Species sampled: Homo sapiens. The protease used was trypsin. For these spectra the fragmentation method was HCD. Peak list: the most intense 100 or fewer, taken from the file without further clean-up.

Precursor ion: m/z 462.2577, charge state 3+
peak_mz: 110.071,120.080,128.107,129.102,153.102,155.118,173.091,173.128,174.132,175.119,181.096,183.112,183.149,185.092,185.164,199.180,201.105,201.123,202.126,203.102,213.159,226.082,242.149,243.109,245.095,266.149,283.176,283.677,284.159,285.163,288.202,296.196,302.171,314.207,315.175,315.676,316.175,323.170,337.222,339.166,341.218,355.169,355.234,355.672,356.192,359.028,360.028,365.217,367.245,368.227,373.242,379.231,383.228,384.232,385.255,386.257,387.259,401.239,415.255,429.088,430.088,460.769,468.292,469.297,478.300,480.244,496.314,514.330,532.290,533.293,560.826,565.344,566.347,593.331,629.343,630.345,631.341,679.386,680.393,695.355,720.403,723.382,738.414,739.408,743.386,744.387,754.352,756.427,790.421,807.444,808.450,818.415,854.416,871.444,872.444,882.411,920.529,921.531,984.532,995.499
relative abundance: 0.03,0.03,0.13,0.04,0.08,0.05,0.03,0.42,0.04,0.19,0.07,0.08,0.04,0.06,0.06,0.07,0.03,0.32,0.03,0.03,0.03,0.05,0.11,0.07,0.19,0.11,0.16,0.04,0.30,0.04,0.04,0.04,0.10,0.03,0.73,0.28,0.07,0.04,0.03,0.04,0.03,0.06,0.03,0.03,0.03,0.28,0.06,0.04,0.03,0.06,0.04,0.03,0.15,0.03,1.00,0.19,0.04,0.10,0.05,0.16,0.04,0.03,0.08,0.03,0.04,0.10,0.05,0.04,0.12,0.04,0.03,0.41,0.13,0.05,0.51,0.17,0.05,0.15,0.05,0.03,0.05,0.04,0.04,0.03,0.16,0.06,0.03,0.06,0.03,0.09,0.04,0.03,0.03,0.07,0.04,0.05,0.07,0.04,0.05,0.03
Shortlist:
  VTTVIQNPM[+15.9949]PIR	high
Chemical formula: C60H105N17O18S | Precursor error: -2.3 ppm | Bond coverage: 10 of 11 | Stretches of unproven order: V1-T2
Marked peaks:
175.12: y1
288.20: y2
385.26: y3
532.29: y4
629.34: y5
315.18: y5++
743.39: y6
871.44: y7
984.53: y8
201.12: b2
302.17: b3
401.24: b4
756.43: b7
367.25: y3-H2O
368.23: y3-NH3
468.29: y4-CH4SO
565.34: y5-CH4SO
283.18: y5-CH4SO++
679.39: y6-CH4SO
807.44: y7-CH4SO
854.42: y7-NH3
920.53: y8-CH4SO
183.11: b2-H2O
284.16: b3-H2O
383.23: b4-H2O
496.31: b5-H2O
738.41: b7-H2O
173.13: a2
373.24: a4
185.09: internal TT-H2O
185.16: internal VI-CO
203.10: internal TT
213.16: internal VI
242.15: internal IQ
243.11: internal QN
245.10: internal PM[+15.9949]
296.20: internal TVI-H2O
314.21: internal TVI
341.22: internal VIQ
356.19: internal IQN
415.26: internal TTVI
174.13: a2 M+1
202.13: b2 M+1
283.68: y5-CH4SO++ M+1
285.16: b3-H2O M+1
315.68: y5++ M+1
316.18: y5++ M+2
384.23: b4-H2O M+1
386.26: y3 M+1
387.26: y3 M+2
469.30: y4-CH4SO M+1
533.29: y4 M+1
566.35: y5-CH4SO M+1
630.35: y5 M+1
680.39: y6-CH4SO M+1
744.39: y6 M+1
808.45: y7-CH4SO M+1
872.44: y7 M+1
921.53: y8-CH4SO M+1